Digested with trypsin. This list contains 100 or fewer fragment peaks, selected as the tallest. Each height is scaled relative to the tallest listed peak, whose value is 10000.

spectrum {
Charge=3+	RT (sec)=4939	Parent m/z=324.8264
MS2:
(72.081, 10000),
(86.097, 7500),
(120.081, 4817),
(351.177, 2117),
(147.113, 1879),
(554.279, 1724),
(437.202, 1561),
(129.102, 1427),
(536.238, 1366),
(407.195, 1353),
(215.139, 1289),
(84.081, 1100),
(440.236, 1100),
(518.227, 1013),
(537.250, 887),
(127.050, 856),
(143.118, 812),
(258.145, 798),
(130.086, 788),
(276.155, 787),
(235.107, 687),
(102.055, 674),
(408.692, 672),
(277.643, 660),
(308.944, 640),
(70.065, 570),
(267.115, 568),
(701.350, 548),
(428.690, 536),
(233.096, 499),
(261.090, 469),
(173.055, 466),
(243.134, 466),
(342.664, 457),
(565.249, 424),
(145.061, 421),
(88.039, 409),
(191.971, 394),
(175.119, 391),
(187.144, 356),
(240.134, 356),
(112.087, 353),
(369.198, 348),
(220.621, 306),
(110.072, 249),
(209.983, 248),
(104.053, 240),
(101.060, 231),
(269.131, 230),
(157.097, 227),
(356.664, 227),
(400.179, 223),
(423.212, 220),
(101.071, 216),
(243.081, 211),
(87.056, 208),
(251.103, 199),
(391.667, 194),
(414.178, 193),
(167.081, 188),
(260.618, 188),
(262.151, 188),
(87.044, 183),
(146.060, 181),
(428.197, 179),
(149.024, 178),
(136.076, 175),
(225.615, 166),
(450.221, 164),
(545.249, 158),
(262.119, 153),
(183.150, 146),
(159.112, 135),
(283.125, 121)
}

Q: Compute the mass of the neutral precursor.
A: The expression (m/z − 1.00728) × 3 evaluates to 971.457 Da.

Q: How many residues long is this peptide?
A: It contains 8 residues.

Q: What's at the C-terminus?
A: The residue is arginine (R).

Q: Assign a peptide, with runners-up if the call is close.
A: VGDFNAH[+57.0215]R
Match probability: 0.90

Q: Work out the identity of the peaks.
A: 72.081 [immonium V] | 87.056 [immonium N] | 88.039 [immonium D] | 110.072 [immonium H] | 112.087 [immonium R-NH3] | 120.081 [immonium F] | 129.102 [a(2)] | 145.061 [int(GD-CO)] | 157.097 [b(2)] | 173.055 [int(GD)] | 175.119 [y(1)] | 220.621 [y(3)++] | 262.119 [int(FN)] | 269.131 [y(4)-NH3++] | 277.643 [y(4)++] | 342.664 [y(5)-NH3++] | 351.177 [y(5)++] | 369.198 [y(2)] | 400.179 [y(6)-NH3++] | 408.692 [y(6)++] | 423.212 [y(3)-NH3] | 428.197 [y(7)-H2O++] | 428.690 [y(7)-NH3++] | 437.202 [y(7)++] | 440.236 [y(3)] | 537.250 [y(4)-NH3] | 554.279 [y(4)] | 701.350 [y(5)]

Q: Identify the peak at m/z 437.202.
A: m/z 437.202 is labelled y(7)++, which refers to the last 7 residues (GDFNAHR), charge 2+.

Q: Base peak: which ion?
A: For m/z 72.081, the assignment is immonium V: the immonium ion of valine.